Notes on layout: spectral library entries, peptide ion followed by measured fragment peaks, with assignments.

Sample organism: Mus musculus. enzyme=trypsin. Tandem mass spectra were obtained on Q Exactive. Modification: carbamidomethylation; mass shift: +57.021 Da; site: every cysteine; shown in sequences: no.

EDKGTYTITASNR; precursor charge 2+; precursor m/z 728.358
175.12, 5% y_1
185.13, 3%
226.12, 17%
244.13, 4% int. DK
337.15, 7%
359.17, 4% y_3-NH3
376.19, 15% y_3
394.17, 7%
412.18, 13% b_4-H2O
430.19, 7% b_4
447.23, 14% y_4
495.22, 6%
513.23, 12% b_5-H2O
548.28, 39% y_5
561.78, 4%
597.32, 4% y_11-H2O^2+
606.32, 22% y_11^2+
661.36, 35% y_6
663.84, 6% y_12^2+
676.30, 7% b_6-H2O
710.35, 14%
719.35, 32% parent-H2O^2+
762.41, 86% y_7
925.48, 60% y_8
1026.53, 42% y_9
1065.54, 14% y_10-H2O
1083.55, 100% y_10
ID confidence: 0.99